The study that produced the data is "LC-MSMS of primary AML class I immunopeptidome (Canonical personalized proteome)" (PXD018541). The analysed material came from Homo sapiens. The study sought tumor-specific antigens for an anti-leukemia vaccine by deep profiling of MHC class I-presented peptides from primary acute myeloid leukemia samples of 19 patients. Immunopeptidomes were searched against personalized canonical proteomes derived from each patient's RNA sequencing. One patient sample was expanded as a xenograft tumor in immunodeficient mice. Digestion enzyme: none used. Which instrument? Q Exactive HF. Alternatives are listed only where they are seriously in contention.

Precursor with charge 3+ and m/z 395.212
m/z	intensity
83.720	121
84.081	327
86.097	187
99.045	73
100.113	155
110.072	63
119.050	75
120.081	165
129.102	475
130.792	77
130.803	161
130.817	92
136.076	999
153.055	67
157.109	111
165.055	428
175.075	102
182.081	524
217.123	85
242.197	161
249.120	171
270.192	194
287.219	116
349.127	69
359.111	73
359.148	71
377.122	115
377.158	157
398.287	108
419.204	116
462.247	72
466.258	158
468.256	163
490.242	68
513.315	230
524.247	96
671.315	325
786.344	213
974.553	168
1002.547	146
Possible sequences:
  RLKDFRDAY (prob. 99%)
Modified residues: none
Formula: C53H82N16O15
Organism: Homo sapiens
Neutral mass: 1182.614 Da
Order not fixed by the main ion series: R1-L2, R6-D7
Peak identities: immonium K-NH3 (84.081); immonium L/I (86.097); immonium F (120.081); immonium Y (136.076); y1 (182.081); a2 (242.197); b2 (270.192); b3 (398.287); internal DFR (419.204); b7^2+ (466.258); internal FRDA (490.242); b4 (513.315); y4 (524.247); y5 (671.315); y6 (786.344); a8 (974.553); b8 (1002.547)